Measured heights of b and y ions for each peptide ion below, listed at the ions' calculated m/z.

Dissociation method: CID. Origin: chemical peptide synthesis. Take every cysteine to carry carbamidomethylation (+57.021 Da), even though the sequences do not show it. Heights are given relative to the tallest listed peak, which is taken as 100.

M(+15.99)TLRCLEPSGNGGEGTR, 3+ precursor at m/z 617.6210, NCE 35
175.119	1	y1
231.619	1	y4^2
249.090	2	b2
260.130	1	y5^2
276.167	1	y2
288.640	1	y6^2
333.188	3	y3
339.657	1	b5^2
345.662	1	y7^2
362.174	1	b3
374.173	1	y8^2
396.199	6	b6^2
417.689	1	y9^2
460.720	68	b7^2
462.231	6	y4
466.215	100	y10^2
509.246	5	b8^2
518.276	2	b4
519.252	5	y5
530.736	6	y11^2
552.762	4	b9^2
576.274	10	y6
581.273	8	b10^2
587.278	2	y12^2
638.295	5	b11^2
666.805	5	b12^2
667.294	5	y13^2
678.306	3	b5
690.317	6	y7
695.316	2	b13^2
745.344	3	y14^2
747.338	9	y8
759.837	3	b14^2
791.390	8	b6
801.886	2	y15^2
834.370	5	y9
852.410	1	y16^2
920.433	67	b7
931.423	49	y10
1017.486	1	b8
1060.465	2	y11
1104.518	1	b9
1161.539	1	b10

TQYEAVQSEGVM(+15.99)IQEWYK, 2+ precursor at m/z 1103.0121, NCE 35
310.176	2	y2
393.177	8	b3
496.255	42	y3
522.219	20	b4
585.287	11	y9^2
593.257	17	b5
625.298	41	y4
649.808	5	y10^2
692.325	55	b6
693.324	46	y11^2
753.357	50	y5
757.353	30	y12^2
820.384	42	b7
842.406	23	y14^2
866.441	47	y6
907.416	28	b8
1013.476	100	y7
1036.458	54	b9
1052.488	7	y17^2
1093.480	1	b10
1112.544	9	y8
1169.566	92	y9
1192.548	48	b11
1298.609	38	y10
1339.583	22	b12
1385.641	89	y11
1452.667	15	b13
1513.699	45	y12
1612.768	10	y13
1683.805	4	y14
1709.769	7	b15
1812.847	2	y15
1895.848	4	b16
1975.911	3	y16

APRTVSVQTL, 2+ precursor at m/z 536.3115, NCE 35
169.097	1	b2
233.150	32	y2
263.161	1	b5^2
325.198	7	b3
356.211	3	b7^2
361.208	31	y3
420.240	17	b8^2
426.246	10	b4
460.277	3	y4
470.764	66	b9^2
500.793	8	y9^2
525.314	12	b5
547.309	2	y5
612.346	7	b6
646.377	3	y6
711.415	100	b7
747.425	3	y7
839.473	67	b8
903.526	2	y8
940.521	5	b9
1000.579	1	y9

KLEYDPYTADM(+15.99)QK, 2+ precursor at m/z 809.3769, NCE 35
242.186	1	b2
275.171	1	y2
355.163	1	y6^2
371.229	4	b3
422.207	12	y3
455.221	1	b7^2
485.221	1	y8^2
534.292	6	b4
537.234	4	y4
542.734	1	y9^2
598.777	1	b10^2
608.271	7	y5
624.266	1	y10^2
649.319	75	b5
672.295	1	b11^2
688.787	1	y11^2
709.319	8	y6
736.324	2	b12^2
745.329	13	y12^2
746.372	2	b6
872.382	3	y7
909.435	4	b7
969.435	100	y8
1010.483	5	b8
1081.520	5	b9
1084.462	13	y9
1196.547	16	b10
1247.525	10	y10
1343.582	1	b11
1376.568	8	y11
1471.641	2	b12
1489.651	6	y12

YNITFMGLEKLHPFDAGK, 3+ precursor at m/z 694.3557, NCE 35
204.134	1	y2
275.171	18	y3
278.114	30	b2
317.663	1	y6^2
386.193	1	y7^2
390.198	2	y4
391.198	7	b3
442.735	2	y8^2
492.245	7	b4
506.782	11	y9^2
537.267	1	y5
571.304	5	y10^2
599.302	4	b10^2
634.320	30	y6
639.314	3	b5
656.356	28	y12^2
721.877	16	y13^2
724.374	14	b12^2
770.354	3	b6
771.378	8	y7
795.411	48	y14^2
827.376	2	b7
845.935	100	y15^2
846.434	100	b14^2
884.462	8	y8
902.477	83	y16^2
903.948	43	b15^2
939.466	5	b16^2
940.460	11	b8
959.498	17	y17^2
1012.557	4	y9
1069.502	2	b9
1141.600	1	y10
1197.597	1	b10
1310.681	2	b11
1311.706	1	y12
1447.740	2	b12
1544.793	1	b13

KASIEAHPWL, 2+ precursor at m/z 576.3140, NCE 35
200.139	2	b2
287.171	1	b3
312.169	1	y5^2
318.181	6	y2
369.201	2	b7^2
400.255	2	b4
415.234	57	y3
417.727	3	b8^2
433.232	1	y7^2
476.748	1	y8^2
510.767	47	b9^2
512.267	2	y9^2
529.298	5	b5
552.293	3	y4
600.335	4	b6
623.330	7	y5
737.394	100	b7
752.373	7	y6
834.447	4	b8
865.457	3	y7
952.489	14	y8
1020.526	1	b9
1023.526	17	y9